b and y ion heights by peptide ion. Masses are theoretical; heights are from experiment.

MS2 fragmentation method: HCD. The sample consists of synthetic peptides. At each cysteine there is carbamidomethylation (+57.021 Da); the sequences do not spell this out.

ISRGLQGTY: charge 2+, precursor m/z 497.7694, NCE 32
182.08[100%] "y1";
201.12[4%] "b2";
283.13[21%] "y2";
328.20[2%] "b6^2";
340.15[3%] "y3";
356.71[2%] "b7^2";
357.22[8%] "b3";
407.23[3%] "b8^2";
414.25[10%] "b4";
527.33[30%] "b5";
655.39[79%] "b6";
712.41[57%] "b7";
794.42[7%] "y7";
813.46[42%] "b8";
881.45[24%] "y8"

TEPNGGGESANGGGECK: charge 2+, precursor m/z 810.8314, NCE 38
147.11[11%] "y1";
231.10[29%] "b2";
307.14[90%] "y2";
436.19[5%] "y3";
493.21[27%] "y4";
550.23[38%] "y5";
590.24[4%] "y13^2";
607.25[100%] "y6";
695.79[58%] "y15^2";
721.29[74%] "y7";
792.33[56%] "y8";
879.36[96%] "y9";
1008.41[19%] "y10";
1065.43[43%] "y11";
1122.45[31%] "y12";
1179.47[86%] "y13";
1293.51[44%] "y14";
1390.57[20%] "y15"

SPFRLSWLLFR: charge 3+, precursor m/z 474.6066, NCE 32
175.12[26%] "y1";
185.09[9%] "b2";
322.19[43%] "y2";
435.27[97%] "y3";
488.26[13%] "b4";
548.36[51%] "y4";
601.35[13%] "b5";
619.36[100%] "y9^2";
667.89[55%] "y10^2";
688.38[19%] "b6";
734.43[17%] "y5";
874.46[24%] "b7"

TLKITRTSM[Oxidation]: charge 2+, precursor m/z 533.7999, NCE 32
166.05[22%] "y1";
215.14[15%] "b2";
253.09[4%] "y2";
343.23[4%] "b3";
426.73[65%] "y7^2";
451.28[3%] "b8^2";
456.32[11%] "b4";
483.28[13%] "y8^2";
510.23[5%] "y4";
611.28[68%] "y5";
724.37[100%] "y6";
852.46[71%] "y7"

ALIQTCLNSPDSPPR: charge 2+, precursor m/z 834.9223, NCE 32
175.12[46%] "y1";
185.13[58%] "b2";
272.17[8%] "y2";
298.21[25%] "b3";
369.22[59%] "y3";
426.27[8%] "b4";
456.26[92%] "y4";
527.32[6%] "b5";
571.28[4%] "y5";
571.77[3%] "y10^2";
622.29[4%] "y11^2";
668.34[64%] "y6";
742.86[13%] "y13^2";
755.37[44%] "y7";
869.41[65%] "y8";
982.50[37%] "y9";
1142.53[65%] "y10";
1243.57[100%] "y11";
1371.63[41%] "y12";
1484.72[15%] "y13"

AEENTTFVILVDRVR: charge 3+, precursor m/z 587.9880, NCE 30
175.12[4%] "y1";
201.09[52%] "b2";
215.65[3%] "y3^2";
273.16[1%] "y4^2";
274.19[1%] "y2";
322.70[1%] "y5^2";
330.13[5%] "b3";
379.24[3%] "y6^2";
430.29[10%] "y3";
435.78[6%] "y7^2";
444.17[1%] "b4";
485.31[11%] "y8^2";
545.22[1%] "b5";
545.32[1%] "y4";
558.85[22%] "y9^2";
609.37[29%] "y10^2";
644.38[1%] "y5";
659.90[25%] "y11^2";
716.92[45%] "y12^2";
757.47[1%] "y6";
781.44[100%] "y13^2";
845.96[7%] "y14^2";
870.55[1%] "y7";
969.62[1%] "y8";
1116.69[1%] "y9"

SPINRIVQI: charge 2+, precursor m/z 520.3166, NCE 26
132.10[12%] "y1";
185.09[18%] "b2";
260.16[36%] "y2";
284.66[2%] "b5^2";
298.18[7%] "b3";
341.21[11%] "b6^2";
359.23[9%] "y3";
390.74[18%] "b7^2";
412.22[2%] "b4";
428.27[2%] "y7^2";
454.77[68%] "b8^2";
472.31[1%] "y4";
476.80[32%] "y8^2";
568.32[10%] "b5";
628.41[5%] "y5";
681.40[28%] "b6";
742.46[36%] "y6";
780.47[100%] "b7";
855.54[31%] "y7";
908.53[23%] "b8";
952.59[2%] "y8"

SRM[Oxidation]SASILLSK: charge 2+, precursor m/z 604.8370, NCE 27
147.11[37%] "y1";
234.14[96%] "y2";
347.23[38%] "y3";
375.18[11%] "b7^2";
431.73[30%] "b8^2";
460.31[14%] "y4";
488.27[10%] "b9^2";
531.78[7%] "b10^2";
636.28[10%] "b6";
749.36[62%] "b7";
862.45[100%] "b8";
965.53[7%] "y9";
975.53[97%] "b9";
1062.56[44%] "b10"

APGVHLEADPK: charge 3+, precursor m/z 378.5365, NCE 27
147.11[9%] "y1";
169.10[4%] "b2";
226.12[1%] "b3";
244.17[100%] "y2";
336.68[1%] "y6^2";
352.69[8%] "b7^2";
359.19[3%] "y3";
388.21[1%] "b8^2";
405.21[6%] "y7^2";
430.23[4%] "y4";
445.72[1%] "b9^2";
454.75[1%] "y8^2";
462.25[1%] "b5";
483.26[12%] "y9^2";
531.78[9%] "y10^2";
559.27[5%] "y5";
672.36[3%] "y6";
704.37[5%] "b7";
775.41[1%] "b8";
809.42[2%] "y7";
965.51[1%] "y9"

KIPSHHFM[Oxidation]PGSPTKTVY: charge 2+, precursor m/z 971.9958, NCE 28
242.19[4%] "b2";
510.29[5%] "y4";
563.33[5%] "b5";
700.39[6%] "b6";
708.39[10%] "y6";
717.35[3%] "b13^2";
781.40[20%] "b14^2";
831.92[18%] "b15^2";
847.46[6%] "b7";
851.41[100%] "y15^2";
881.46[48%] "b16^2";
907.95[7%] "y16^2";
949.50[21%] "y9";
994.49[15%] "b8";
1096.53[4%] "y10";
1235.60[7%] "b11";
1380.66[2%] "y12"

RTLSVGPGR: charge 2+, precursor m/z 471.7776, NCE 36
175.12[81%] "y1";
232.14[4%] "y2";
258.16[7%] "b2";
279.17[1%] "b5^2";
307.68[4%] "b6^2";
329.19[13%] "y3";
371.24[8%] "b3";
384.72[3%] "b8^2";
386.21[38%] "y4";
458.27[32%] "b4";
485.28[21%] "y5";
557.34[33%] "b5";
572.32[49%] "y6";
614.36[100%] "b6";
685.40[58%] "y7";
711.41[3%] "b7";
768.44[41%] "b8";
786.45[94%] "y8"

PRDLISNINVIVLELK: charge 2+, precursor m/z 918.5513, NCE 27
147.11[45%] "y1";
260.20[90%] "y2";
389.24[22%] "y3";
502.32[50%] "y4";
512.28[14%] "b9^2";
561.82[83%] "b10^2";
595.36[14%] "b5";
601.39[42%] "y5";
618.36[69%] "b11^2";
667.89[100%] "b12^2";
714.48[24%] "y6";
724.44[64%] "b13^2";
788.96[80%] "b14^2";
796.43[13%] "b7";
845.50[21%] "b15^2";
1122.63[40%] "b10";
1235.71[45%] "b11";
1334.78[48%] "b12";
1447.86[34%] "b13";
1576.91[66%] "b14";
1689.99[30%] "b15"